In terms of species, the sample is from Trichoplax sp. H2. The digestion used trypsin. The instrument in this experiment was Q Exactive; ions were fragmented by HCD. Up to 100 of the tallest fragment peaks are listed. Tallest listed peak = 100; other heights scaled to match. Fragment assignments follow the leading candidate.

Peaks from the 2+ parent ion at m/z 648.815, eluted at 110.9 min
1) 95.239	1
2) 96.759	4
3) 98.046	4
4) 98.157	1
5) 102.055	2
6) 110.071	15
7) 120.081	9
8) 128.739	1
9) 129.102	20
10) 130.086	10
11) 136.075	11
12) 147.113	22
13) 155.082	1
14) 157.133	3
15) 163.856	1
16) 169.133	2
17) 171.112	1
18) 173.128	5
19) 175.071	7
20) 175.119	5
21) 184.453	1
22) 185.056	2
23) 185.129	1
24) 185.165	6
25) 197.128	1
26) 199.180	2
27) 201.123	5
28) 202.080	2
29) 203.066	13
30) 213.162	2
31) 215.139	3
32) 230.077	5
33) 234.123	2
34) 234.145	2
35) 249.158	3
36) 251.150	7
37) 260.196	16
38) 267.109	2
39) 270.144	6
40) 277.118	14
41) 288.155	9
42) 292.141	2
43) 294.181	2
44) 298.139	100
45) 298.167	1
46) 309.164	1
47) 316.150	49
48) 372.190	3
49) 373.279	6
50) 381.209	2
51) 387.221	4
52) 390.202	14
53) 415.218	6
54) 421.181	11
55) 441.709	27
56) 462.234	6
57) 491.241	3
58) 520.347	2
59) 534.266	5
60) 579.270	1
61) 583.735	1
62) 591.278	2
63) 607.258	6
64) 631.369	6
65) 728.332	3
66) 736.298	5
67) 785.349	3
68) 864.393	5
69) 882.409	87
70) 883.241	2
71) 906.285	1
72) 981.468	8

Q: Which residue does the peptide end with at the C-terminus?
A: Lysine, written K.

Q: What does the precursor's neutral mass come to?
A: 1295.615 Da. Working: subtract the proton mass 1.00728 from the m/z, then multiply by 2.

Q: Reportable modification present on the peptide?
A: No, there is none to report.

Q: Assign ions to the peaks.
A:
147.11  y1
462.23  y3
591.28  y4
728.33  y5
785.35  y6
882.41  y7
441.71  y7(2+)
981.47  y8
491.24  y8(2+)
203.07  b2
316.15  b3
415.22  b4
129.10  y1-H2O
130.09  y1-NH3
864.39  y7-H2O
185.06  b2-H2O
298.14  b3-H2O
175.07  a2
288.16  a3
387.22  a4
155.08  int(PG)
169.13  int(VP-CO)
173.13  int(SI-CO)
197.13  int(VP)
201.12  int(SI)
267.11  int(HE)
292.14  int(PGH)
421.18  int(PGHE)
607.26  int(PGHEW)
736.30  int(PGHEWE)
102.06  imm. E
110.07  imm. H

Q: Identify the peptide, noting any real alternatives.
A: DSIVPGHEWEK
Match confidence: very strong, 99%
Lower-ranked matches: n/a

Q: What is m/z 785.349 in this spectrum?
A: For m/z 785.349, the assignment is y6: the last 6 residues (GHEWEK), charge 1+.

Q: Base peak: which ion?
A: m/z 298.139 represents b3-H2O, namely the first 3 residues (DSI), charge 1+ after loss of water.

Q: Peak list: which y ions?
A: y1, y3, y4, y5, y6, y7 and y8.

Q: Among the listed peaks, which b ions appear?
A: b2, b3 and b4.